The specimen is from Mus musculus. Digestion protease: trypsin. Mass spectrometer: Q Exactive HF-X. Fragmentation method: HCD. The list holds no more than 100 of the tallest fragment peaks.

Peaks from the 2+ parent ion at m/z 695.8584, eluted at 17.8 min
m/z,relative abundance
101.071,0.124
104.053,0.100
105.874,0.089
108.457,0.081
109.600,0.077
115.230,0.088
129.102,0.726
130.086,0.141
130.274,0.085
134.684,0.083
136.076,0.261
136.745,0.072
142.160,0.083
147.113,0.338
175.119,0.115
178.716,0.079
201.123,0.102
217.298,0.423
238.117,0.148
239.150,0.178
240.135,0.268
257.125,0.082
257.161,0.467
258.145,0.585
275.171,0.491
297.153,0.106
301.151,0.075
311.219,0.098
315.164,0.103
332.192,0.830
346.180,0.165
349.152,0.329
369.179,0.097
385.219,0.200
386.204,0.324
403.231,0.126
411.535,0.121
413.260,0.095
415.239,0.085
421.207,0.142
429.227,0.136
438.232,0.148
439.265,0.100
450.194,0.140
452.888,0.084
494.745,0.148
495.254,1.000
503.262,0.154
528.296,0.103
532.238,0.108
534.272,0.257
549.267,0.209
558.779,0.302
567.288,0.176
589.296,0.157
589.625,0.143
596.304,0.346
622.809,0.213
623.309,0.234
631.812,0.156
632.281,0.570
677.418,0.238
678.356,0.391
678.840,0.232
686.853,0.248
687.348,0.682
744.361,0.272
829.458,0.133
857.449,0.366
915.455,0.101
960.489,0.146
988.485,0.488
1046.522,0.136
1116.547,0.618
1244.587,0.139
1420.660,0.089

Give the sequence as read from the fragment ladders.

Precursor record: m/z 695.8584 | charge 2+ | neutral mass 1389.702 Da.

y series | from C-terminus | start H2O + H+ (19.018):
y1 147.113: +128.095 = K
y2 275.171: +128.058 = Q
y3 403.231: +128.060 = Q
y4 534.272: +131.041 = M
Last y ion to MH+: 856.44 = a stretch of undetermined residues

Beginning at a proton (1.007), read the b ions from the N-terminus:
b2 257.161: +256.154 = perhaps K + Q (order unknown)
b3 413.260: +156.099 = R
b4 528.296: +115.036 = D
b6 744.361: +216.065 = perhaps D + T, or E + S (order unknown)
b7 857.449: +113.088 = L/I
b8 988.485: +131.036 = M
b9 1116.547: +128.062 = Q
b10 1244.587: +128.040 = Q
MH+ less water exceeds the last b ion by 128.11, corresponding to K

Result: [256.154 Da]RD[216.065 Da]LMQQK, incomplete where a mass is shown. Read L as L or I.

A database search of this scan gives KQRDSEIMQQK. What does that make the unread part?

KQ accounts for the 256.154 gap (calc. 256.154).
SE accounts for the 216.065 gap (calc. 216.075).
The whole peptide comes to 1389.703 Da, against 1389.702 measured.

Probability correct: 99%
Fragment matches:
ion	m/z
y1	147.113
y2	275.171
y3	403.231
y4	534.272
y10(2+)	631.812
b2	257.161
b3	413.260
b4	528.296
b6	744.361
b7	857.449
b7(2+)	429.227
b8	988.485
b8(2+)	494.745
b9	1116.547
b9(2+)	558.779
b10	1244.587
b10(2+)	622.809
y1-18	129.102
y1-17	130.086
y2-17	258.145
y3-18	385.219
y3-17	386.204
y10-17(2+)	623.309
b2-18	239.150
b2-17	240.135
a7	829.458
a8	960.489
precursor-18(2+)	686.853
precursor-17(2+)	687.348
QQ internal	257.125
imm. Q	101.071
imm. M	104.053